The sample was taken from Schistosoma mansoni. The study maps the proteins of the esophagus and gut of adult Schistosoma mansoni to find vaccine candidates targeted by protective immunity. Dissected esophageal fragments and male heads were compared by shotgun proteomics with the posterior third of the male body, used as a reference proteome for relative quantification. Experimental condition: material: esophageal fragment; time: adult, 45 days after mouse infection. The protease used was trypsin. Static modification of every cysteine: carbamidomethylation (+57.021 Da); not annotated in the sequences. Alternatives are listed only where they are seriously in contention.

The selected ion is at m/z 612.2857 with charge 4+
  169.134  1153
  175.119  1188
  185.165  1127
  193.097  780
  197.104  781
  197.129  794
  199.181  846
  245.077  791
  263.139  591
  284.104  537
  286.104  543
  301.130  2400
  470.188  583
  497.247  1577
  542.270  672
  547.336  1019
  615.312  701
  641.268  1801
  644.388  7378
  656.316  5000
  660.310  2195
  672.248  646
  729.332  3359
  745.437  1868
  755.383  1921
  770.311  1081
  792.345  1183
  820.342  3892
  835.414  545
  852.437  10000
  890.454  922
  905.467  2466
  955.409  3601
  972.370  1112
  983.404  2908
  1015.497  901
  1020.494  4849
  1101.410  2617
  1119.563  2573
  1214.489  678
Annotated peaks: 175.119 y(1) +R | 547.336 y(4) +PFK | 644.388 y(5) +P | 745.437 y(6) +T | 905.467 y(7) +C | 1020.494 y(8) +D | 1119.563 y(9) +V | 301.130 b(2) +YH | 641.268 b(6) | 770.311 b(7) +E | 972.370 b(9) +SD | 1101.410 b(10) +E | 1214.489 b(11) +I | 470.188 PDGAE internal
Possible peptides:
* YHPDGAESDEIIVDCTPPFKR, 90%
Modified residues: only the fixed ones | Formula: C107H160N28O36S | Mass error: -5.5 ppm | Explained intensity: 40% | Cleavages seen: 13 of 20 | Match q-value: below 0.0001 | Protein: Lysine--tRNA ligase (A0A3Q0KK01) | Residues: 333-353 | Neutral mass: 2445.114 Da | Residues whose order the peaks leave open: Y1-H2, P3-A6, S8-D9, P18-K20